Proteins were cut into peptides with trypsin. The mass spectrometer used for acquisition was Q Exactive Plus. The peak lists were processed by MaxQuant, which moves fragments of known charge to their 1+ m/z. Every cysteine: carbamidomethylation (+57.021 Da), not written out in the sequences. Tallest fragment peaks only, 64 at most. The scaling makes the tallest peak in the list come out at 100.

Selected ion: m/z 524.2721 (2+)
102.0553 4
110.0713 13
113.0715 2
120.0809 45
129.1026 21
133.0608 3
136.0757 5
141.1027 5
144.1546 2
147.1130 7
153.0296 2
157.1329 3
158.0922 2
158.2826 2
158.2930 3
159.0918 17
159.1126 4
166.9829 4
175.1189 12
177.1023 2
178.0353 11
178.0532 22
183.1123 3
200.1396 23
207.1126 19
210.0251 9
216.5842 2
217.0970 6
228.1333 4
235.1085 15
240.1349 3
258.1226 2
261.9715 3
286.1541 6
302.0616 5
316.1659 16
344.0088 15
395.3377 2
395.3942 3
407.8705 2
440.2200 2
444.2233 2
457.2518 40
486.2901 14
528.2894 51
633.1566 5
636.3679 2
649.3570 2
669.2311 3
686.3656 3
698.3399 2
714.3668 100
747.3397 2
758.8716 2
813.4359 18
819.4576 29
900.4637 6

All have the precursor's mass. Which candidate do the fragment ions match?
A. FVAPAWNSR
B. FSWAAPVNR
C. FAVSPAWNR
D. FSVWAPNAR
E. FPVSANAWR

D, FSVWAPNAR. Matched b and y ions stand at 2 for A, 4 for B, 2 for C, 7 for D and 2 for E.

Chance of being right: 99%
Fragment matches:
y6	714.3668
y5	528.2894
immonium F	120.0809
y4	457.2518
a2	207.1126
y7	813.4359
immonium W	159.0918
b3-H2O	316.1659
b2	235.1085
y1	175.1189
b2-H2O	217.0970
y8	900.4637
int(VW)	286.1541
y1-NH3	158.0922
int(SVWA)	444.2233
int(WA)	258.1226